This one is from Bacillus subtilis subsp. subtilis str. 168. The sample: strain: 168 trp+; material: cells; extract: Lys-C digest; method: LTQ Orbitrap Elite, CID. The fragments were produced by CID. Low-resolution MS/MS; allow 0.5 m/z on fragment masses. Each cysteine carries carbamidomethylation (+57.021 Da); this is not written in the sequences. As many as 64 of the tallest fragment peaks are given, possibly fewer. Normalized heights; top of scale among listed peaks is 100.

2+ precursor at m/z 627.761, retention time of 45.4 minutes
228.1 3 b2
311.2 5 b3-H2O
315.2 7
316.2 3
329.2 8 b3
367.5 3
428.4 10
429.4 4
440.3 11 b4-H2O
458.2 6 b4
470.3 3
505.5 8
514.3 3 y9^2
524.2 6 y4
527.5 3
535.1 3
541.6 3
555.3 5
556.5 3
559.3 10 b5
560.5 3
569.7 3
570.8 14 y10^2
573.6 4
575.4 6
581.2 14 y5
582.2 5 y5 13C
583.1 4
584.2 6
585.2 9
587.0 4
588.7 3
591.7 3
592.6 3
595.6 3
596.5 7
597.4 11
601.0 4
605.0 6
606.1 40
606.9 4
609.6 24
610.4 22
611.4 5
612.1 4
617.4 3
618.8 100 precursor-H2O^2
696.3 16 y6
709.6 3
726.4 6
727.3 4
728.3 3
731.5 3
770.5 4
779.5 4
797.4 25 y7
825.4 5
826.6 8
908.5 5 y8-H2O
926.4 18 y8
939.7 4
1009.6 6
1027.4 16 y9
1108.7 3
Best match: (+43.01)-ALTETDGDM(+15.99)DK (85%)
Modifications: carbamylation on the N-terminus and oxidation on M9
Formula: C48H79N13O24S
Calculated mass: 1253.5082 Da
Organism: Bacillus subtilis
Neutral mass: 1253.507 Da
Residues whose order the peaks leave open: D8-K11